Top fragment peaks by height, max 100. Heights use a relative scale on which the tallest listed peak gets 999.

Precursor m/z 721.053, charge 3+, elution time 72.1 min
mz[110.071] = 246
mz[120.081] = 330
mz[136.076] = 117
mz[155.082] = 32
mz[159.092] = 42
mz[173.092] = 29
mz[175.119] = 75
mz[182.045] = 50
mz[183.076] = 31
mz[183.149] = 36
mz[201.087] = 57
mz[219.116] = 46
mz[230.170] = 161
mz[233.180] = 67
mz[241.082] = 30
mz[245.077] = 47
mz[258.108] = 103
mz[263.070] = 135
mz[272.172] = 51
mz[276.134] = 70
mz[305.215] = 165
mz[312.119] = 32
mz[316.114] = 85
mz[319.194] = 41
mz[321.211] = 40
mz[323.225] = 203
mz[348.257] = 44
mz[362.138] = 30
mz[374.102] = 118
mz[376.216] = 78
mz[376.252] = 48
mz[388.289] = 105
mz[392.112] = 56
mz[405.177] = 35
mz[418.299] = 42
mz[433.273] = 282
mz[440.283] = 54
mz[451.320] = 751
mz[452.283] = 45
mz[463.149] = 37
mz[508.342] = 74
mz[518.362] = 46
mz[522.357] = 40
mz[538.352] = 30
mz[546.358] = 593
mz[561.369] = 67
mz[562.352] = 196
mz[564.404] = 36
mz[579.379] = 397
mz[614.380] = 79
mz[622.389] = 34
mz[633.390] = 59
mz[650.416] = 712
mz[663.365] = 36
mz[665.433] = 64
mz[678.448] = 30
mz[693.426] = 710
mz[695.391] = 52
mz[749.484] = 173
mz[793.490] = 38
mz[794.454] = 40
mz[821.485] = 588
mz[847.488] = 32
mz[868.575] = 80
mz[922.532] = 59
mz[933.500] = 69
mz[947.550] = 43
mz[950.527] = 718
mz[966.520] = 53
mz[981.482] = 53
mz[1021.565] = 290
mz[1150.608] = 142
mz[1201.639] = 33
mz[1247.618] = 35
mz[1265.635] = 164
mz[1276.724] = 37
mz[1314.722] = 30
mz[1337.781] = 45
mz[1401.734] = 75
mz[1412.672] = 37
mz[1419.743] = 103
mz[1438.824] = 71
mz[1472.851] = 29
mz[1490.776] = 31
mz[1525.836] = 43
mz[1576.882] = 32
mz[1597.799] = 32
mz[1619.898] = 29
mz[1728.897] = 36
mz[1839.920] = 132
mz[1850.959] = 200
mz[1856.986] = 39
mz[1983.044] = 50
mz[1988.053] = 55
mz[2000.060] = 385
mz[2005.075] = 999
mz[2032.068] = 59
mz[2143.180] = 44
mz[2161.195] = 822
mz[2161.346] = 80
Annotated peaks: 451.320 is y1 +K[TMTpro], 579.379 is y2 +Q, 650.416 is y3 +A, 749.484 is y4 +V, 1728.897 is y12, 433.273 is b1 +[TMTpro]-Q, 546.358 is b2 +I, 693.426 is b3 +F, 821.485 is b4 +Q, 950.527 is b5 +E, 1021.565 is b6 +A, 1150.608 is b7 +E, 1265.635 is b8 +D, 1412.672 is b9 +M[Oxidation], 561.369 is y2-H2O, 562.352 is y2-NH3, 633.390 is y3-NH3, 947.550 is y6-CH4SO, 1597.799 is y11-H2O, 933.500 is b5-NH3, 1247.618 is b8-H2O, 518.362 is a2, 665.433 is a3, 793.490 is a4, 922.532 is a5, 173.092 is int(EA-CO), 183.076 is int(EA-H2O), 201.087 is int(EA), 245.077 is int(ED), 258.108 is int(QE), 263.070 is int(DM[Oxidation]), 276.134 is int(FQ), 316.114 is int(AED), 362.138 is int(DM[Oxidation]V), 374.102 is int(EDM[Oxidation]-H2O), 392.112 is int(EDM[Oxidation]), 405.177 is int(FQE), 463.149 is int(AEDM[Oxidation]), 120.081 is immonium F, 305.215 is tag ion
Suggested sequence: [TMTpro]-QIFQEAEDM[Oxidation]VAQK[TMTpro] (very high)
Mods: a TMTpro tag on the N-terminus, oxidation on M9 and a TMTpro tag on K13
Monoisotopic mass: 2160.1382 Da
Backbone bonds with an ion: 12 of 12
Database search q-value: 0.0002
Measured neutral mass: 2160.137 Da

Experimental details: Organism of origin: Rattus norvegicus. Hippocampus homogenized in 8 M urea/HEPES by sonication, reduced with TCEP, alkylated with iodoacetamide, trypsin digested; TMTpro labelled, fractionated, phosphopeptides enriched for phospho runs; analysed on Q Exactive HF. The sample: material: hippocampus; time: young adult (8 weeks old at start); tmt mix: ethanol gavage and water gavage rats; fraction: 22. Proteolysis was carried out with trypsin. Which instrument? Q Exactive HF.